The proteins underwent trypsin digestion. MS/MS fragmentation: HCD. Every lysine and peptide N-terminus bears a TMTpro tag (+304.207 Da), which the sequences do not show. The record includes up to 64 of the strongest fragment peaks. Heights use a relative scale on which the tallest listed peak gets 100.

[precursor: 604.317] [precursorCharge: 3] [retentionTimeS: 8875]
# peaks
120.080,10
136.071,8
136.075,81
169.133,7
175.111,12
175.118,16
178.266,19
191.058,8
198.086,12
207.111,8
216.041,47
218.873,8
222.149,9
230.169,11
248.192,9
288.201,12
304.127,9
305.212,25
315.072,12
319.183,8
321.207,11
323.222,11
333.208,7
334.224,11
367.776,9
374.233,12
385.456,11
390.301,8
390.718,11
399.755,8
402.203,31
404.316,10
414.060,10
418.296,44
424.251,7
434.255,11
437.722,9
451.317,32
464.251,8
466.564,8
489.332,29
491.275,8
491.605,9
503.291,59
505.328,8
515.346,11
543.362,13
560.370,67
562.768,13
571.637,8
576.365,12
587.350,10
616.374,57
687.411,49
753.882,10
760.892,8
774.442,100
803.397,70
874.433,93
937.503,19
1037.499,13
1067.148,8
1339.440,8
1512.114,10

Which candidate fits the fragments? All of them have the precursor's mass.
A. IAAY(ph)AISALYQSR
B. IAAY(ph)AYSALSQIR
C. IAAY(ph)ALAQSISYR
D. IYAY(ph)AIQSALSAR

B.

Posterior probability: 99%
Annotation: 136.08 immonium Y | 175.12 y1 | 216.04 immonium Y(ph) | 288.20 y2 | 305.21 whole tag | 315.07 int. AY(ph) | 390.30 a1 | 418.30 b1 | 489.33 b2 | 503.29 y4 | 560.37 b3 | 616.37 y5 | 687.41 y6 | 774.44 y7 | 803.40 b4 | 874.43 b5 | 937.50 y8 | 1037.50 b6